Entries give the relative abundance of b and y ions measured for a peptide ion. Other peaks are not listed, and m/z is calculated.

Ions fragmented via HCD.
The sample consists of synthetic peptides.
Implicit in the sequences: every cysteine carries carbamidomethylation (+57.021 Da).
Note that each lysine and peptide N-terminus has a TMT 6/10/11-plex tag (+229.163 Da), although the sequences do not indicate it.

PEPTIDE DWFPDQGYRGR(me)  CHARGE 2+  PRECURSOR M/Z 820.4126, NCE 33
189.135 (13) y1 / 246.156 (5) y2 / 345.197 (37) b1 / 375.704 (13) y6^2 / 481.744 (9) y8^2
531.276 (23) b2 / 555.278 (8) y9^2 / 648.318 (100) y10^2 / 678.345 (33) b3 / 726.349 (12) b10^2
750.401 (62) y6 / 890.425 (68) b5 / 962.480 (17) y8 / 1109.549 (4) y9 / 1295.628 (8) y10

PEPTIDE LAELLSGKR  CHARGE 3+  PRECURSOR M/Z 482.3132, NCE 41
175.119 (29) y1 / 266.692 (1) y2^2 / 295.203 (4) y3^2 / 338.719 (6) y4^2 / 343.254 (22) b1
395.261 (3) y5^2 / 414.291 (26) b2 / 451.803 (20) y6^2 / 516.324 (8) y7^2 / 543.334 (100) b3
551.843 (23) y8^2 / 589.398 (3) y3 / 656.418 (49) b4 / 676.430 (11) y4 / 769.502 (9) b5
789.514 (10) y5 / 856.534 (4) b6 / 902.598 (7) y6 / 913.556 (2) b7 / 1031.641 (5) y7
1102.678 (9) y8

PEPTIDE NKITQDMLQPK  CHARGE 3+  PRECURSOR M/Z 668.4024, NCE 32
237.168 (5) y2^2 / 301.197 (1) y3^2 / 344.213 (2) b1 / 351.239 (5) b2^2 / 376.276 (13) y1
407.781 (10) b3^2 / 458.305 (11) b4^2 / 473.328 (100) y2 / 522.334 (12) b5^2 / 579.848 (89) b6^2
601.387 (17) y3 / 645.368 (48) b7^2 / 701.910 (47) b8^2 / 714.471 (12) y4 / 765.939 (65) b9^2
830.497 (3) y10^2 / 845.512 (18) y5 / 960.539 (6) y6 / 1088.597 (2) y7 / 1158.688 (4) b6
1189.645 (4) y8 / 1289.729 (3) b7 / 1402.813 (4) b8 / 1530.871 (4) b9

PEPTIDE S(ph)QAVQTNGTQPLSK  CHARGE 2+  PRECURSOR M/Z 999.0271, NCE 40
376.276 (52) y1 / 397.169 (12) b1 / 463.308 (52) y2 / 576.392 (8) y3 / 596.264 (12) b3
673.445 (100) y4 / 695.333 (9) b4 / 801.503 (9) y5 / 823.391 (6) b5 / 902.551 (8) y6
959.572 (29) y7 / 1073.615 (3) y8 / 1174.663 (6) y9

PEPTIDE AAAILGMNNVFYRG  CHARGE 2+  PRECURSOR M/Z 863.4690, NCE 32
232.140 (6) y2 / 301.207 (69) b1 / 372.244 (57) b2 / 395.204 (7) y3 / 443.282 (100) b3
542.272 (14) y4 / 556.366 (94) b4 / 641.341 (8) y5 / 669.450 (61) b5 / 726.471 (28) b6
755.383 (19) y6 / 825.953 (20) b13^2 / 857.512 (17) b7 / 869.426 (8) y7 / 971.555 (7) b8
1000.467 (5) y8 / 1057.488 (42) y9 / 1085.598 (9) b9 / 1170.572 (31) y10 / 1184.666 (10) b10
1283.656 (13) y11 / 1331.734 (3) b11 / 1354.694 (11) y12 / 1425.731 (13) y13

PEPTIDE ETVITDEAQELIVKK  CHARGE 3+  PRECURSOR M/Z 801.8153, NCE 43
359.213 (52) b1 / 367.270 (4) y2^2 / 376.276 (67) y1 / 416.805 (10) y3^2 / 460.260 (79) b2
473.347 (7) y4^2 / 529.889 (12) y5^2 / 559.329 (100) b3 / 594.410 (3) y6^2 / 672.413 (67) b4
693.958 (3) y8^2 / 733.534 (27) y2 / 773.461 (19) b5 / 832.602 (31) y3 / 888.488 (52) b6
945.686 (20) y4 / 1017.530 (22) b7 / 1058.770 (7) y5 / 1088.567 (15) b8 / 1187.813 (5) y6
1216.626 (6) b9 / 1345.668 (8) b10

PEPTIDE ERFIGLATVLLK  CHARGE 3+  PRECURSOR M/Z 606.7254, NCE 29
301.726 (6) y3^2 / 331.695 (2) b3^2 / 376.276 (43) y1 / 473.290 (4) b6^2 / 489.360 (60) y2
508.808 (20) b7^2 / 559.332 (38) b8^2 / 602.444 (64) y3 / 608.866 (100) b9^2 / 665.408 (75) b10^2
701.512 (12) y4 / 721.950 (26) b11^2 / 802.560 (7) y5 / 1016.609 (4) b7 / 1117.657 (3) b8
1216.725 (3) b9

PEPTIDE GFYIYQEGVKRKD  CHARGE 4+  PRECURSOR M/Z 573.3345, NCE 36
134.045 (7) y1 / 387.589 (80) y6^3 / 434.260 (32) b2 / 491.303 (37) y2 / 527.644 (27) y9^3
565.338 (16) y10^3 / 580.879 (26) y6^2 / 597.323 (100) b3 / 619.693 (12) y11^3 / 645.401 (32) y7^2
709.430 (37) y8^2 / 710.407 (70) b4 / 790.962 (54) y9^2 / 873.471 (18) b5

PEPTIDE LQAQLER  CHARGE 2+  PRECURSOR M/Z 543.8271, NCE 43
175.119 (100) y1 / 304.162 (7) y2 / 343.254 (29) b1 / 417.246 (5) y3 / 471.313 (44) b2
542.350 (38) b3 / 545.304 (3) y4 / 616.341 (10) y5 / 670.409 (55) b4 / 744.400 (13) y6
783.493 (13) b5 / 912.535 (13) b6

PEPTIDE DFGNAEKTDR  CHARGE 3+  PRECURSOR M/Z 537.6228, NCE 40
175.119 (100) y1 / 290.146 (3) y2 / 345.197 (34) b1 / 374.729 (17) y4^2 / 391.194 (5) y3
474.769 (4) y6^2 / 492.266 (13) b2 / 531.791 (4) y7^2 / 549.287 (19) b3 / 560.301 (6) y8^2
610.837 (17) b7^2 / 633.836 (48) y9^2 / 661.361 (5) b8^2 / 663.330 (24) b4 / 718.875 (58) b9^2
734.367 (11) b5 / 863.410 (9) b6